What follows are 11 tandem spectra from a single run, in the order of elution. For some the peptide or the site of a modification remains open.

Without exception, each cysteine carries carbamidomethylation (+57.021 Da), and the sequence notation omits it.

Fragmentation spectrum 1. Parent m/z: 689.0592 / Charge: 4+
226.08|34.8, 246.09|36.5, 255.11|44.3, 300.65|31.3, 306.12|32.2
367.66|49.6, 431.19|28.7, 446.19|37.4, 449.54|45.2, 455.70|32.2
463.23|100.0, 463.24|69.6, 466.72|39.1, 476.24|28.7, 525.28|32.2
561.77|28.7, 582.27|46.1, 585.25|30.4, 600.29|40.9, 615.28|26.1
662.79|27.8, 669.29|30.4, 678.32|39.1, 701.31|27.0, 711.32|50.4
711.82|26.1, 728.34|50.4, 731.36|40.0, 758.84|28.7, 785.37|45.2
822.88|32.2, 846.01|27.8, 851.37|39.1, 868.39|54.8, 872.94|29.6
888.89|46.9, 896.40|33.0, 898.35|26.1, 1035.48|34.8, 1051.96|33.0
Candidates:
  SGQSSRGERHGSSSGSSSSYGQHGSGSR	0.60
Fragment matches:
226.08|34.8 none, 246.09|36.5 none, 255.11|44.3 b3-H2O+, 300.65|31.3 y6++, 306.12|32.2 none
367.66|49.6 none, 431.19|28.7 none, 446.19|37.4 none, 449.54|45.2 none, 455.70|32.2 none
463.23|100.0 y5+, 463.24|69.6 none, 466.72|39.1 none, 476.24|28.7 none, 525.28|32.2 none
561.77|28.7 b11-NH3++, 582.27|46.1 none, 585.25|30.4 none, 600.29|40.9 y6+, 615.28|26.1 none
662.79|27.8 none, 669.29|30.4 none, 678.32|39.1 none, 701.31|27.0 none, 711.32|50.4 y7-NH3+
711.82|26.1 y15-H2O++, 728.34|50.4 none, 731.36|40.0 none, 758.84|28.7 none, 785.37|45.2 y8+
822.88|32.2 none, 846.01|27.8 none, 851.37|39.1 b18-NH3++, 868.39|54.8 none, 872.94|29.6 none
888.89|46.9 none, 896.40|33.0 none, 898.35|26.1 none, 1035.48|34.8 y10+, 1051.96|33.0 none

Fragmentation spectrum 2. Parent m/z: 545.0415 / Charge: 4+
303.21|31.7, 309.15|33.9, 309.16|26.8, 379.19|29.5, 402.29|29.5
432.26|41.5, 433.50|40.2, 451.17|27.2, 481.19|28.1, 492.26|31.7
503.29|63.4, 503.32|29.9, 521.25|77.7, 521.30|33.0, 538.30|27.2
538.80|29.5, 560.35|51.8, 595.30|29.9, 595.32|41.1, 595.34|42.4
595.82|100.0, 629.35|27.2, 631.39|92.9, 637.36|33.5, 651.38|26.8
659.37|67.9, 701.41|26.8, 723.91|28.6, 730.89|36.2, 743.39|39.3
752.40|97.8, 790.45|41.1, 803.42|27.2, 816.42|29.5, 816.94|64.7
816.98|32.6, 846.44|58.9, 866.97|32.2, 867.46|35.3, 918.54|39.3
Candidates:
  NVGSSTGEKNERTSVAGTVRK	0.90
PTMs: none
Formula: C87H153N31O34
Bond coverage: 8 of 20
Taxon: Homo sapiens
Fragment matches:
303.21|31.7 y2+, 309.15|33.9 none, 309.16|26.8 none, 379.19|29.5 none, 402.29|29.5 y3+
432.26|41.5 none, 433.50|40.2 none, 451.17|27.2 none, 481.19|28.1 none, 492.26|31.7 none
503.29|63.4 none, 503.32|29.9 y4+, 521.25|77.7 none, 521.30|33.0 none, 538.30|27.2 none
538.80|29.5 none, 560.35|51.8 y5+, 595.30|29.9 none, 595.32|41.1 none, 595.34|42.4 none
595.82|100.0 none, 629.35|27.2 none, 631.39|92.9 y6+, 637.36|33.5 none, 651.38|26.8 none
659.37|67.9 y12++, 701.41|26.8 none, 723.91|28.6 none, 730.89|36.2 none, 743.39|39.3 none
752.40|97.8 none, 790.45|41.1 none, 803.42|27.2 none, 816.42|29.5 none, 816.94|64.7 none
816.98|32.6 none, 846.44|58.9 none, 866.97|32.2 y16++, 867.46|35.3 none, 918.54|39.3 y9+

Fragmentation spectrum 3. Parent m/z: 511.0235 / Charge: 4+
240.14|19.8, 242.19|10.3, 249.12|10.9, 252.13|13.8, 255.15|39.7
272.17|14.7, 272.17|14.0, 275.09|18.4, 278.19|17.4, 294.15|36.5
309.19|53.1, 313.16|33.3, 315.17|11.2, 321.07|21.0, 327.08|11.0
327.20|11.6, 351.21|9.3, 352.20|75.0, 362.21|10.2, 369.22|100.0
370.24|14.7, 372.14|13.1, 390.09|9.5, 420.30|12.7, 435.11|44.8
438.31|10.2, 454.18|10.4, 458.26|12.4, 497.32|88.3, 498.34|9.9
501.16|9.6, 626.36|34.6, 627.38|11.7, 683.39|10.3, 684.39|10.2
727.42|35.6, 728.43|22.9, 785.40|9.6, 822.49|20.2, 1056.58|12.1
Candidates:
  LCCNPVKLSEITEKPPR	0.90
PTMs: only the fixed ones
Formula: C87H149N25O27S2
Bond coverage: 6 of 16
Taxon: Homo sapiens
Fragment matches:
240.14|19.8 none, 242.19|10.3 int. KL, 249.12|10.9 none, 252.13|13.8 none, 255.15|39.7 y2-NH3+
272.17|14.7 none, 272.17|14.0 y2+, 275.09|18.4 none, 278.19|17.4 none, 294.15|36.5 none
309.19|53.1 none, 313.16|33.3 none, 315.17|11.2 none, 321.07|21.0 none, 327.08|11.0 none
327.20|11.6 none, 351.21|9.3 y3-H2O+, 352.20|75.0 y3-NH3+, 362.21|10.2 none, 369.22|100.0 y3+
370.24|14.7 none, 372.14|13.1 int. CNP, 390.09|9.5 none, 420.30|12.7 none, 435.11|44.8 int. CCN
438.31|10.2 int. PVKL, 454.18|10.4 none, 458.26|12.4 int. KLSE, 497.32|88.3 y4+, 498.34|9.9 none
501.16|9.6 none, 626.36|34.6 y5+, 627.38|11.7 none, 683.39|10.3 none, 684.39|10.2 none
727.42|35.6 y6+, 728.43|22.9 none, 785.40|9.6 none, 822.49|20.2 y7-H2O+, 1056.58|12.1 y9+

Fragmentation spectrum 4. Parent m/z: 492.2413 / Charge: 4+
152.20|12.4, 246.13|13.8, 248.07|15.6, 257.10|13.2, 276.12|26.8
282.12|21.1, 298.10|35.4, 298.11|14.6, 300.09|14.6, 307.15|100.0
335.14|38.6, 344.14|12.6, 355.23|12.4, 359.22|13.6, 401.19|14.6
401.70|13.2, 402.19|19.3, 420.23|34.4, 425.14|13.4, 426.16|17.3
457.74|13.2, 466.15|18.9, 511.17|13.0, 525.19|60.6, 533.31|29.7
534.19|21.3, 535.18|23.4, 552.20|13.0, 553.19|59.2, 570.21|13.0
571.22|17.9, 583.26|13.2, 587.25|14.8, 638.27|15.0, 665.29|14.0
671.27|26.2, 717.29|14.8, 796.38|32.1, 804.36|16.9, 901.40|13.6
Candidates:
  IIQCHGSFATASCLICK	0.90
PTMs: only the fixed ones
Formula: C83H136N24O25S3
Bond coverage: 5 of 16
Taxon: Homo sapiens
Fragment matches:
152.20|12.4 none, 246.13|13.8 none, 248.07|15.6 none, 257.10|13.2 none, 276.12|26.8 none
282.12|21.1 int. HGS, 298.10|35.4 none, 298.11|14.6 none, 300.09|14.6 none, 307.15|100.0 y2+
335.14|38.6 none, 344.14|12.6 none, 355.23|12.4 b3+, 359.22|13.6 none, 401.19|14.6 none
401.70|13.2 none, 402.19|19.3 none, 420.23|34.4 y3+, 425.14|13.4 none, 426.16|17.3 int. QCH
457.74|13.2 none, 466.15|18.9 none, 511.17|13.0 none, 525.19|60.6 none, 533.31|29.7 y4+
534.19|21.3 none, 535.18|23.4 none, 552.20|13.0 none, 553.19|59.2 none, 570.21|13.0 none
571.22|17.9 none, 583.26|13.2 none, 587.25|14.8 none, 638.27|15.0 none, 665.29|14.0 none
671.27|26.2 none, 717.29|14.8 none, 796.38|32.1 b7+, 804.36|16.9 none, 901.40|13.6 none

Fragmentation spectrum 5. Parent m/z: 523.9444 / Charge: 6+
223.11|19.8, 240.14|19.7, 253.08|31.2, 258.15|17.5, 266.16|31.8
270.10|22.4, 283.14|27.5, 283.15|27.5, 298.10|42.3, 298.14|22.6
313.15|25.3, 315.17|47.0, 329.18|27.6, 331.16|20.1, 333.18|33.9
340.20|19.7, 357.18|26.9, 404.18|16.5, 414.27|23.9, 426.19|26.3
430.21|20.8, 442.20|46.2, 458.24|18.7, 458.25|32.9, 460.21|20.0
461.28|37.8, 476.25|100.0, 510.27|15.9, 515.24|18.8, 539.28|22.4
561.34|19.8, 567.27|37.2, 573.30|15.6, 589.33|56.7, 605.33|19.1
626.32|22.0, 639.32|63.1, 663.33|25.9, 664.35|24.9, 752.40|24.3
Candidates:
  FAKEIYPGQFQPSLCHKFIALSDKEGK	0.60
Fragment matches:
223.11|19.8 none, 240.14|19.7 none, 253.08|31.2 none, 258.15|17.5 none, 266.16|31.8 none
270.10|22.4 none, 283.14|27.5 int. PGQ, 283.15|27.5 none, 298.10|42.3 none, 298.14|22.6 none
313.15|25.3 int. QPS, 315.17|47.0 y3-H2O+, 329.18|27.6 int. AKE, 331.16|20.1 int. SDK, 333.18|33.9 y3+
340.20|19.7 none, 357.18|26.9 none, 404.18|16.5 none, 414.27|23.9 none, 426.19|26.3 int. CHK
430.21|20.8 int. PGQF, 442.20|46.2 none, 458.24|18.7 b4-H2O+, 458.25|32.9 none, 460.21|20.0 none
461.28|37.8 y4+, 476.25|100.0 b4+, 510.27|15.9 none, 515.24|18.8 none, 539.28|22.4 int. LCHK
561.34|19.8 a5+, 567.27|37.2 none, 573.30|15.6 none, 589.33|56.7 b5+, 605.33|19.1 none
626.32|22.0 none, 639.32|63.1 none, 663.33|25.9 y6+, 664.35|24.9 none, 752.40|24.3 b6+

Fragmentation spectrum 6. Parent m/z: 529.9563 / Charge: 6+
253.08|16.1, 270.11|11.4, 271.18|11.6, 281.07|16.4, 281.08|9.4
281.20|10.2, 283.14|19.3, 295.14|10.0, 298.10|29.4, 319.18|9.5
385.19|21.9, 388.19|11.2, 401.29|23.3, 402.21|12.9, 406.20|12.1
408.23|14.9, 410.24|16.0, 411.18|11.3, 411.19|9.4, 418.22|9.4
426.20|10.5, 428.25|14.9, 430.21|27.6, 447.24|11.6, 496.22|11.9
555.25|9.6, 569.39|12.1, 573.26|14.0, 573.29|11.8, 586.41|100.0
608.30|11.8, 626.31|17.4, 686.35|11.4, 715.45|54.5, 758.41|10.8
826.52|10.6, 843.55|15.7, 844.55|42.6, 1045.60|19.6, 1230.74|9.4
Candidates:
  EIYPGQFQPSLCHKFIALSDKEGKLLR	0.60
Fragment matches:
253.08|16.1 none, 270.11|11.4 none, 271.18|11.6 y2-NH3+, 281.07|16.4 none, 281.08|9.4 none
281.20|10.2 none, 283.14|19.3 none, 295.14|10.0 none, 298.10|29.4 none, 319.18|9.5 none
385.19|21.9 none, 388.19|11.2 b3-H2O+, 401.29|23.3 y3+, 402.21|12.9 none, 406.20|12.1 b3+
408.23|14.9 none, 410.24|16.0 none, 411.18|11.3 none, 411.19|9.4 int. LCH, 418.22|9.4 none
426.20|10.5 int. CHK, 428.25|14.9 int. EGKL, 430.21|27.6 int. PGQF, 447.24|11.6 none, 496.22|11.9 none
555.25|9.6 none, 569.39|12.1 y5-NH3+, 573.26|14.0 none, 573.29|11.8 none, 586.41|100.0 y5+
608.30|11.8 none, 626.31|17.4 none, 686.35|11.4 none, 715.45|54.5 y6+, 758.41|10.8 none
826.52|10.6 y7-NH3+, 843.55|15.7 y7+, 844.55|42.6 none, 1045.60|19.6 y9+, 1230.74|9.4 none

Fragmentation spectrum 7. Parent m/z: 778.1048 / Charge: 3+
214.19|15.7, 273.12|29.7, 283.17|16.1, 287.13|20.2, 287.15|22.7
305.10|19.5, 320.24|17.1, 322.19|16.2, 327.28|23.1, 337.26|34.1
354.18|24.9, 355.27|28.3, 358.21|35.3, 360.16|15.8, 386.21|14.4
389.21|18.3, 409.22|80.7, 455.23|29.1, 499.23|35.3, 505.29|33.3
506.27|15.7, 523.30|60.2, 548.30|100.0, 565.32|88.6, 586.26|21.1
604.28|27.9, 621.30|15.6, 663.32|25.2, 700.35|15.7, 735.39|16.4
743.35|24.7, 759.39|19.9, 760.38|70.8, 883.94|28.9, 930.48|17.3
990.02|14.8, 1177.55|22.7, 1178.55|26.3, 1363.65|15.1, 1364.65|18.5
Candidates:
  KIIVLTGAGVSVSCGIPDFRSR	0.60
Fragment matches:
214.19|15.7 a2+, 273.12|29.7 none, 283.17|16.1 y4++, 287.13|20.2 none, 287.15|22.7 none
305.10|19.5 none, 320.24|17.1 none, 322.19|16.2 none, 327.28|23.1 a3+, 337.26|34.1 b3-H2O+
354.18|24.9 none, 355.27|28.3 b3+, 358.21|35.3 none, 360.16|15.8 int. PDF, 386.21|14.4 none
389.21|18.3 none, 409.22|80.7 none, 455.23|29.1 none, 499.23|35.3 none, 505.29|33.3 none
506.27|15.7 none, 523.30|60.2 none, 548.30|100.0 y4-NH3+, 565.32|88.6 y4+, 586.26|21.1 none
604.28|27.9 none, 621.30|15.6 none, 663.32|25.2 y5-NH3+, 700.35|15.7 none, 735.39|16.4 none
743.35|24.7 none, 759.39|19.9 y6-H2O+, 760.38|70.8 y6-NH3+, 883.94|28.9 none, 930.48|17.3 y8-NH3+
990.02|14.8 none, 1177.55|22.7 y10-NH3+, 1178.55|26.3 y10-NH3+ M+1, 1363.65|15.1 y12-NH3+, 1364.65|18.5 y12-NH3+ M+1

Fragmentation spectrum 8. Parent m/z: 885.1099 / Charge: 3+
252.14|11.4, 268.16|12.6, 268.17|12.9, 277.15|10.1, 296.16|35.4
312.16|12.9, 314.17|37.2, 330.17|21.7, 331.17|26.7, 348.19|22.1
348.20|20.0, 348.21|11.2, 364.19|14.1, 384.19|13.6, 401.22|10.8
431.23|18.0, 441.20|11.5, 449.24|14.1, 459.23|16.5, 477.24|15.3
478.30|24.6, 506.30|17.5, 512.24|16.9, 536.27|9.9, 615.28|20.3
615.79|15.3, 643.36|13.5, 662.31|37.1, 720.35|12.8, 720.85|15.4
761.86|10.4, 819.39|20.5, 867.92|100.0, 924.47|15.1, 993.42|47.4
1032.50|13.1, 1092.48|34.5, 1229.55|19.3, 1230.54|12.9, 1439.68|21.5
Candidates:
  ELAYLSELPPTPLHVSEDSSSPER	0.90
PTMs: none
Formula: C116H181N29O42
Bond coverage: 11 of 23
Taxon: Homo sapiens
Fragment matches:
252.14|11.4 none, 268.16|12.6 none, 268.17|12.9 none, 277.15|10.1 int. YL, 296.16|35.4 b3-H2O+
312.16|12.9 none, 314.17|37.2 b3+, 330.17|21.7 int. LSE, 331.17|26.7 none, 348.19|22.1 int. LAY
348.20|20.0 int. PLH, 348.21|11.2 none, 364.19|14.1 int. YLS, 384.19|13.6 y3-NH3+, 401.22|10.8 none
431.23|18.0 none, 441.20|11.5 none, 449.24|14.1 a4+, 459.23|16.5 b4-H2O+, 477.24|15.3 b4+
478.30|24.6 none, 506.30|17.5 int. PPTPL, 512.24|16.9 none, 536.27|9.9 none, 615.28|20.3 y11++
615.79|15.3 none, 643.36|13.5 int. PPTPLH, 662.31|37.1 y6+, 720.35|12.8 y13++, 720.85|15.4 y13++ M+1
761.86|10.4 y14-H2O++, 819.39|20.5 y15++, 867.92|100.0 y16++, 924.47|15.1 y17++, 993.42|47.4 y9+
1032.50|13.1 y19++, 1092.48|34.5 y10+, 1229.55|19.3 y11+, 1230.54|12.9 none, 1439.68|21.5 y13+

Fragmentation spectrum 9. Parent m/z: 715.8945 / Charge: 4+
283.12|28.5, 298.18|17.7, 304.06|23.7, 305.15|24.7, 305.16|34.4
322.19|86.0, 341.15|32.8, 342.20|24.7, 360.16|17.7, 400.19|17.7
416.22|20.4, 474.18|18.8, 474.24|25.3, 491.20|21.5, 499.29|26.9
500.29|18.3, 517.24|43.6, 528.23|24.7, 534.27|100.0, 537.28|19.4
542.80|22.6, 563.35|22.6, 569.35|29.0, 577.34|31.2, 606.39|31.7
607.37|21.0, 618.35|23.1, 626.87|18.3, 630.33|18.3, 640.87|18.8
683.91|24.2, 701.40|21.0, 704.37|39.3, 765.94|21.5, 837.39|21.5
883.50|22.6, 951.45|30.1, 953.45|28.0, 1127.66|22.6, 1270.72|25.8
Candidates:
  LLQECKKIIVLTGAGVSVSCGIPDFR	0.60
Fragment matches:
283.12|28.5 none, 298.18|17.7 none, 304.06|23.7 none, 305.15|24.7 none, 305.16|34.4 y2-NH3+
322.19|86.0 y2+, 341.15|32.8 none, 342.20|24.7 none, 360.16|17.7 int. PDF, 400.19|17.7 none
416.22|20.4 none, 474.18|18.8 none, 474.24|25.3 none, 491.20|21.5 none, 499.29|26.9 none
500.29|18.3 none, 517.24|43.6 y4-NH3+, 528.23|24.7 none, 534.27|100.0 y4+, 537.28|19.4 none
542.80|22.6 none, 563.35|22.6 none, 569.35|29.0 none, 577.34|31.2 none, 606.39|31.7 none
607.37|21.0 none, 618.35|23.1 none, 626.87|18.3 none, 630.33|18.3 y5-NH3+, 640.87|18.8 none
683.91|24.2 none, 701.40|21.0 none, 704.37|39.3 y6+, 765.94|21.5 none, 837.39|21.5 none
883.50|22.6 none, 951.45|30.1 y8+, 953.45|28.0 none, 1127.66|22.6 none, 1270.72|25.8 none

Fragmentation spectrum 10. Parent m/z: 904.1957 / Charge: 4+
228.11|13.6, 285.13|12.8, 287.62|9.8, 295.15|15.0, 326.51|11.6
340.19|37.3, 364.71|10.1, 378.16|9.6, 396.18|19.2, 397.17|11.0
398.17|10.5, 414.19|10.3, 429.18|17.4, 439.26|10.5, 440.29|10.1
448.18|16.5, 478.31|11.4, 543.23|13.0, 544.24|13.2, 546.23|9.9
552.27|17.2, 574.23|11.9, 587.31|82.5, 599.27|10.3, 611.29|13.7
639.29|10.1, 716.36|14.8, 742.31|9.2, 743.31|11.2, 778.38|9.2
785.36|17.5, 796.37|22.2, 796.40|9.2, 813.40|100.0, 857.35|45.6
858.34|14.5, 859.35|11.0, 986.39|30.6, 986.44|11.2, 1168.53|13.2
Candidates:
  CPRCPADEPLAIM(+15.99)KPEIVFFGENLPEQFHR	0.85
PTMs: oxidation on M13
Formula: C161H245N43O46S3
Bond coverage: 8 of 29
Taxon: Homo sapiens
Fragment matches:
228.11|13.6 none, 285.13|12.8 none, 287.62|9.8 b4++, 295.15|15.0 y2-NH3+, 326.51|11.6 none
340.19|37.3 int. EPL, 364.71|10.1 none, 378.16|9.6 none, 396.18|19.2 b3-H2O+, 397.17|11.0 b3-NH3+
398.17|10.5 none, 414.19|10.3 b3+, 429.18|17.4 b7++, 439.26|10.5 int. PEIV, 440.29|10.1 none
448.18|16.5 none, 478.31|11.4 none, 543.23|13.0 none, 544.24|13.2 none, 546.23|9.9 none
552.27|17.2 none, 574.23|11.9 b4+, 587.31|82.5 y4+, 599.27|10.3 none, 611.29|13.7 none
639.29|10.1 int. PEQFH, 716.36|14.8 y5+, 742.31|9.2 b6+, 743.31|11.2 none, 778.38|9.2 none
785.36|17.5 none, 796.37|22.2 y6-NH3+, 796.40|9.2 none, 813.40|100.0 y6+, 857.35|45.6 b7+
858.34|14.5 none, 859.35|11.0 none, 986.39|30.6 b8+, 986.44|11.2 none, 1168.53|13.2 none

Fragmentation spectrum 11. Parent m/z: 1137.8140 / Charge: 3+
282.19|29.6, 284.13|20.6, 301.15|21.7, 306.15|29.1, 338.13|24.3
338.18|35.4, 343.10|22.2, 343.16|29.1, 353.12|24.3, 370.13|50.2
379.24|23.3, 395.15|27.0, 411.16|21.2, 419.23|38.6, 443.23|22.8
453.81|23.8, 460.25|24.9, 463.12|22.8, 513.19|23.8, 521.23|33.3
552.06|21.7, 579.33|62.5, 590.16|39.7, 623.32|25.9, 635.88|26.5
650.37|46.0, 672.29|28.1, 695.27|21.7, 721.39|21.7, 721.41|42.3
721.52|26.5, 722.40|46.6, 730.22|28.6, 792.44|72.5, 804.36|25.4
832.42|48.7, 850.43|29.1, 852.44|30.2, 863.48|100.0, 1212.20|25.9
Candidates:
  EPPLADNLYDEDDDDEGEEEEEAAAAAIGYR	0.60
Fragment matches:
282.19|29.6 none, 284.13|20.6 none, 301.15|21.7 none, 306.15|29.1 none, 338.13|24.3 none
338.18|35.4 y2+, 343.10|22.2 none, 343.16|29.1 int. DNL, 353.12|24.3 none, 370.13|50.2 none
379.24|23.3 none, 395.15|27.0 none, 411.16|21.2 none, 419.23|38.6 b4-H2O+, 443.23|22.8 none
453.81|23.8 none, 460.25|24.9 none, 463.12|22.8 none, 513.19|23.8 none, 521.23|33.3 none
552.06|21.7 none, 579.33|62.5 y5+, 590.16|39.7 none, 623.32|25.9 none, 635.88|26.5 none
650.37|46.0 y6+, 672.29|28.1 none, 695.27|21.7 none, 721.39|21.7 none, 721.41|42.3 y7+
721.52|26.5 none, 722.40|46.6 none, 730.22|28.6 none, 792.44|72.5 y8+, 804.36|25.4 none
832.42|48.7 b8-H2O+, 850.43|29.1 b8+, 852.44|30.2 none, 863.48|100.0 y9+, 1212.20|25.9 none

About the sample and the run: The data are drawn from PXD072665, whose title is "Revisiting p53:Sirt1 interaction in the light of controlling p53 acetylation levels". The sample derives from Homo sapiens. The study examines how the deacetylase Sirt1 binds and deacetylates the tumor suppressor p53, using recombinant proteins expressed in E. coli. Acetylated and non-acetylated p53 variants (monomeric, dimeric, tetrameric) were incubated with Sirt1 and analysed by native MS, time-resolved deacetylation LC-MS and DSBU cross-linking MS. Recombinant proteins cross-linked with DSBU (50-fold excess, 4 °C, 60 min) or incubated with NAD+; digested with trypsin/AspN or ArgC; nano-LC C18 120 min gradient; timsTOF Pro DDA-PASEF. Enzyme: trypsin.